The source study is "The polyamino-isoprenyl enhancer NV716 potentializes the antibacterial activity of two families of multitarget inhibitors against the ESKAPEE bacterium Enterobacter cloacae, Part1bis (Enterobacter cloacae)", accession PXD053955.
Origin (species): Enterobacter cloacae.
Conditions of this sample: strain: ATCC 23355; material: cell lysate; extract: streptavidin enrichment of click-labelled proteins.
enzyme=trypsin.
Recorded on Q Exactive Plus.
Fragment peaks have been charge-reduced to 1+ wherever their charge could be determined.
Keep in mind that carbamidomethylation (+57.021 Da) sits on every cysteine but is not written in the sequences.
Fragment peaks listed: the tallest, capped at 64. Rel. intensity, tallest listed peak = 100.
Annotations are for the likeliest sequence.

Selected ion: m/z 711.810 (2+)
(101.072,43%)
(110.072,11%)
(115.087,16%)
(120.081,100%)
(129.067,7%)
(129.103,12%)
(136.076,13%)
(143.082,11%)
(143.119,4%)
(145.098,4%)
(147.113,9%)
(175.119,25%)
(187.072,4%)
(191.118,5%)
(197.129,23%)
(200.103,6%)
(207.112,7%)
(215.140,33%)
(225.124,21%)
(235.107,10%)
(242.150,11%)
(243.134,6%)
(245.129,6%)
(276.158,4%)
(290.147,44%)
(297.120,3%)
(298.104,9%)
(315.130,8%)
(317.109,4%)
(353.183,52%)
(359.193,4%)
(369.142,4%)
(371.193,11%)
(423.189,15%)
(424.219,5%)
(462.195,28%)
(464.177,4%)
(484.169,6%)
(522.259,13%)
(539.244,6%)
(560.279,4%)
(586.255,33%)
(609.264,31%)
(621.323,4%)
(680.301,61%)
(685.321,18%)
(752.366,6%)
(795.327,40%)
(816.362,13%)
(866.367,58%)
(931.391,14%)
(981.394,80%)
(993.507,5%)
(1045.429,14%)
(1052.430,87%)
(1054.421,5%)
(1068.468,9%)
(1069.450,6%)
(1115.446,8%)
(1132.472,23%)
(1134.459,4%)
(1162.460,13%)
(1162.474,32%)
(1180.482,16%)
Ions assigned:
- 175.119: y1+
- 290.147: y2+
- 462.195: y4+
- 609.264: y5+
- 680.301: y6+
- 795.327: y7+
- 866.367: y8+
- 981.394: y9+
- 1052.430: y10+
- 1180.482: y11+
- 243.134: b2+
- 371.193: b3+
- 1162.474: y11-H2O+
- 225.124: b2-H2O+
- 353.183: b3-H2O+
- 424.219: b4-H2O+
- 539.244: b5-H2O+
- 215.140: a2+
- 187.072: internal-AD
- 200.103: internal-QA
- 242.150: internal-LQ
- 315.130: internal-QAD
- 101.072: immonium Q
- 120.081: immonium F
Best match: ELQADADAFGDDR 99%
PTMs: none
Calculated mass: 1421.6059 Da
Cleavages seen: 10 of 12
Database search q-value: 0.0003
Measured neutral mass: 1421.605 Da
Stretches of unproven order: E1-L2, G10-D11